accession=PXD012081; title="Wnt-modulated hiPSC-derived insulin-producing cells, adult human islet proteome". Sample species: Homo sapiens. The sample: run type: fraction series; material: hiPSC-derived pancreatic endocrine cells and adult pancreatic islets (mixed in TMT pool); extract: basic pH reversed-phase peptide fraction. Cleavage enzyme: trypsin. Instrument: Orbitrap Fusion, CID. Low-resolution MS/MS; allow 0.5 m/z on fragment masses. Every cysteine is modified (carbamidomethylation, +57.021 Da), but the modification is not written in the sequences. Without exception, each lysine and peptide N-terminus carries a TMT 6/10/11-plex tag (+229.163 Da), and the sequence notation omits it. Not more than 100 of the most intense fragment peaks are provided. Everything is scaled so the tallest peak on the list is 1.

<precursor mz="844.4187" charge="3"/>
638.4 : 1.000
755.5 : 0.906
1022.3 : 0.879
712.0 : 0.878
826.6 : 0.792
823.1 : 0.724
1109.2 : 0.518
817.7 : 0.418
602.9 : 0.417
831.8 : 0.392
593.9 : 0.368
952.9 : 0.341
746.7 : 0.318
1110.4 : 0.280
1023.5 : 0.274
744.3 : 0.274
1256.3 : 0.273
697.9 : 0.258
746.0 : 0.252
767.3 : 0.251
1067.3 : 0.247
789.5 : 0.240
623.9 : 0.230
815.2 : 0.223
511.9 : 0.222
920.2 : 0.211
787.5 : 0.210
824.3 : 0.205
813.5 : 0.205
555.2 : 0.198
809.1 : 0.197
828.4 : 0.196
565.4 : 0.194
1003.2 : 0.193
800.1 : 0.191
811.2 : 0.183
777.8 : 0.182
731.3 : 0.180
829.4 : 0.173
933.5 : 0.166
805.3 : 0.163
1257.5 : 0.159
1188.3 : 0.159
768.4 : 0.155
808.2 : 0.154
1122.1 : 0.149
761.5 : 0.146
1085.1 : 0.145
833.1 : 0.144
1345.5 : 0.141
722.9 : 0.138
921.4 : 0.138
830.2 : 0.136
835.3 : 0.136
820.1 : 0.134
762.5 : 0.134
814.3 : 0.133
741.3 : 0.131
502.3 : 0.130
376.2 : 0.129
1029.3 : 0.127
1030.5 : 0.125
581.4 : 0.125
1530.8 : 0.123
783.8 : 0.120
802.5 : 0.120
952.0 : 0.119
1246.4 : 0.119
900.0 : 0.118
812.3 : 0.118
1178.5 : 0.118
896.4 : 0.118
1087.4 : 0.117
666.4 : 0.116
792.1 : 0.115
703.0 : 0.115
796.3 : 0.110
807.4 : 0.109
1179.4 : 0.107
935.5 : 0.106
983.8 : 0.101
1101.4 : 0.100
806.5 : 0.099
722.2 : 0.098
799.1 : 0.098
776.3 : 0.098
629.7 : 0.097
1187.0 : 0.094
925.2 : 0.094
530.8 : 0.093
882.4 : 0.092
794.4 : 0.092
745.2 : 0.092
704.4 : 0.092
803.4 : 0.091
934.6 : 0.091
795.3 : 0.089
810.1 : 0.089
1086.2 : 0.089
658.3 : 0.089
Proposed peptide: THLYVCGSGAFSPVCTYLNR, probability 0.99
Modified residues: only the fixed ones
Formula: C109[13C]4H172N29[15N]O32S2
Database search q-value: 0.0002
Protein: Semaphorin-3C (SEMA3C, Q99985)
Precursor neutral mass: 2530.234 Da
Order taken from the database: T1-Y4, V5-C6, S8-G9, V14-C15, Y17-L18, N19-R20
Matched peaks:
638.4 → b10^2
755.5 → b12^2
1022.3 → y8
712.0 → b11^2
1109.2 → y9
602.9 → b9^2
1110.4 → y9 iso1
744.3 → b4
1256.3 → y10
1003.2 → b6
933.5 → b15^2
1257.5 → y10 iso1
1122.1 → b18^2
502.3 → b6^2
666.4 → y5
983.8 → b16^2
925.2 → y7
530.8 → b7^2
745.2 → b4 iso1